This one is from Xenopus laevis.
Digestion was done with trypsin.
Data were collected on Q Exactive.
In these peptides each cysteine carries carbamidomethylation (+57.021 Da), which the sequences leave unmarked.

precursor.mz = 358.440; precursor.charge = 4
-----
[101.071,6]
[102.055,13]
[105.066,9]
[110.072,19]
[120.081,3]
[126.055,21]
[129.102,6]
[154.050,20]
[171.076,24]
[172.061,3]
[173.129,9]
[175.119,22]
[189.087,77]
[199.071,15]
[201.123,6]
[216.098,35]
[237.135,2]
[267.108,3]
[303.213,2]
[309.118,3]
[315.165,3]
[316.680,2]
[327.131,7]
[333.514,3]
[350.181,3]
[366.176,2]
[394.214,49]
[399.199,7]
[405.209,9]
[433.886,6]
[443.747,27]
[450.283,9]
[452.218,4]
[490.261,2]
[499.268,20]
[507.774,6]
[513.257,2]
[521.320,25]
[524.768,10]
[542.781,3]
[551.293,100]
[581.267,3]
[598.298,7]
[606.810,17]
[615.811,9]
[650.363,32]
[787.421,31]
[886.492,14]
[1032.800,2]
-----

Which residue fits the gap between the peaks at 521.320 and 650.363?
Spacing 129.043 -> glutamate (E), residue mass 129.043.

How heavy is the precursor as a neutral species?
1429.731 Da [(m/z − 1.00728) × 4].

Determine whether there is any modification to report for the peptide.
No.

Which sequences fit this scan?
LSESQVHEAFKR - almost certain

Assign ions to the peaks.
101.07 (imm. Q), 102.06 (imm. E), 110.07 (imm. H), 120.08 (imm. F), 173.13 (a2), 175.12 (y1), 201.12 (b2), 216.10 (internal SQ), 237.14 (internal VH), 267.11 (internal HE), 303.21 (y2), 315.17 (internal SQV), 316.68 (y5-H2O++), 366.18 (internal VHE), 394.21 (y6++), 443.75 (y7++), 450.28 (y3), 499.27 (y8-NH3++), 507.77 (y8++), 521.32 (y4), 542.78 (y9-NH3++), 551.29 (y9++), 606.81 (y10-H2O++), 615.81 (y10++), 650.36 (y5), 787.42 (y6), 886.49 (y7)